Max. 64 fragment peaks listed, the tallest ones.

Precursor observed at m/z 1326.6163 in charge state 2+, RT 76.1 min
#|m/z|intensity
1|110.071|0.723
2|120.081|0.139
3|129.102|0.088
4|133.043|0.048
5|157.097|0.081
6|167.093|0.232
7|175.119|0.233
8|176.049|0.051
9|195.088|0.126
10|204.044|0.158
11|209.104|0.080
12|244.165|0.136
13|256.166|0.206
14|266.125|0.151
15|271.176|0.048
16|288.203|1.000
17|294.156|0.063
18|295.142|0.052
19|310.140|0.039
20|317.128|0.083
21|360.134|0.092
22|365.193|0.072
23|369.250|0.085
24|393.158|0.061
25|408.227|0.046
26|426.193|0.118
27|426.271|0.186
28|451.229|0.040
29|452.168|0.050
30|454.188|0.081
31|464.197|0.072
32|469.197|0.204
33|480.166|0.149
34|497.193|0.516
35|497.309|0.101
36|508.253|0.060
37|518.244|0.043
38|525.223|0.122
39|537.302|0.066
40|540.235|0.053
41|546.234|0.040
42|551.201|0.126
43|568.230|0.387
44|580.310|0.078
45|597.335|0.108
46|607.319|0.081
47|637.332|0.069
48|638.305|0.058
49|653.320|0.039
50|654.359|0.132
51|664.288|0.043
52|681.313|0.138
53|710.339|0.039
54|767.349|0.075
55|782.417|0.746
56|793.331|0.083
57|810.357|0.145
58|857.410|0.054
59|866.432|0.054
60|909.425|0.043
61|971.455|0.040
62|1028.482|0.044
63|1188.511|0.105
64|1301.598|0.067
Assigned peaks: 175.119 -> y1+, 288.203 -> y2+, 597.335 -> y5+, 654.359 -> y6+, 782.417 -> y8+, 1028.482 -> y10+, 1188.511 -> y11+, 1301.598 -> y12+, 204.044 -> b1+, 360.134 -> b3+, 497.193 -> b4+, 568.230 -> b5+, 681.313 -> b6+, 810.357 -> b7+, 909.425 -> b8+, 271.176 -> y2-NH3+, 580.310 -> y5-NH3+, 637.332 -> y6-NH3+, 176.049 -> a1+, 469.197 -> a4+, 540.235 -> a5+, 653.320 -> a6+, 129.102 -> int. VG-CO, 157.097 -> int. VG, 167.093 -> int. GH-CO, 195.088 -> int. GH, 209.104 -> int. HA, 266.125 -> int. GHA, 294.156 -> int. VGH, 310.140 -> int. PPD, 365.193 -> int. VGHA, 451.229 -> int. HALE, 518.244 -> int. LLC(+57.02)M, 110.071 -> Imm-H, 133.043 -> Imm-C(cam)
ID: (+43.01)-C(+57.02)VGHALEVEEALLC(+57.02)MDGAGPPDLR
Match confidence: 99%
PTMs: carbamylation on the N-terminus, carbamidomethylation on C1 and carbamidomethylation on C14 | Elemental formula: C110H178N32O38S3 | Mass error: +1.5 ppm | Intensity explained: 71% | Bonds covered: 15 of 23 | Source protein: Thymidine phosphorylase (TYMP, P19971) | Residues: 280-303 | Observed mass: 2651.218 Da

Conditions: The sample was sourced from Homo sapiens. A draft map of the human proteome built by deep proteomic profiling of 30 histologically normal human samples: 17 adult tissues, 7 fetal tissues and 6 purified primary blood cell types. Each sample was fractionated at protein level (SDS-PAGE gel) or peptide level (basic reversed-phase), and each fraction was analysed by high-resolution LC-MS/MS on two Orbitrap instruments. The sample: clinical group: histologically normal; time: adult; material: monocytes; extract: basic reversed-phase peptide fractionation; method: basic reversed-phase fractionation, LTQ Orbitrap Velos; fraction: 05. Proteolytic enzyme: trypsin. Ions fragmented via HCD.